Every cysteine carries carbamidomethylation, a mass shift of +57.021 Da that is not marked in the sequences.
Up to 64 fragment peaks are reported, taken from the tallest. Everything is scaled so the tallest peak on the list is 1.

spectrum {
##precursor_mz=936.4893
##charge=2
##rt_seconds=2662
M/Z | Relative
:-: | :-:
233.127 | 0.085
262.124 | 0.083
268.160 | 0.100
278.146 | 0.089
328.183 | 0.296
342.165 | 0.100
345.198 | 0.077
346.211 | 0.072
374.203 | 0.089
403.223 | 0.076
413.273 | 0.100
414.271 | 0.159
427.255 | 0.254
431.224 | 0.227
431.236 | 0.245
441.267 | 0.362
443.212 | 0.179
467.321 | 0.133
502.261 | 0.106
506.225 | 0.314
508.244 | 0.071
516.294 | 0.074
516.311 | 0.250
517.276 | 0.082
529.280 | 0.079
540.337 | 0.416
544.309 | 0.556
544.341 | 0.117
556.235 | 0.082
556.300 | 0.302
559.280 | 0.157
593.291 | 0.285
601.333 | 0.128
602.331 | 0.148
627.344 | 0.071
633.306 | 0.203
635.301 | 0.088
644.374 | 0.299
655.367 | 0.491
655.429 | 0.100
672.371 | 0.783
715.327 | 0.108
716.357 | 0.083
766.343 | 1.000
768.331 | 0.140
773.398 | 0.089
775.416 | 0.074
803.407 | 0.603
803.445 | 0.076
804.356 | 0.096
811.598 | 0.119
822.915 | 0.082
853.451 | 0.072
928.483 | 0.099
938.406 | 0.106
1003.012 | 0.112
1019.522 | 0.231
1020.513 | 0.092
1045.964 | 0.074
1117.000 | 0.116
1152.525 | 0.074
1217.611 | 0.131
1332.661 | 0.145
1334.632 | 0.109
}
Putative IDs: unknown

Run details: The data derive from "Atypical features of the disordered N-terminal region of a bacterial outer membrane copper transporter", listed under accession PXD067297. The biological material was derived from Caulobacter vibrioides NA1000. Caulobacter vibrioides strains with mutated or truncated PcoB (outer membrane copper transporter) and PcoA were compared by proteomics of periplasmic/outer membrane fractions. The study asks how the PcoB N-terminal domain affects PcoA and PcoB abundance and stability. The sample: strain: NA1000; medium: PYE. Digestion of the proteins employed trypsin. The mass spectrometer was timsTOF Pro.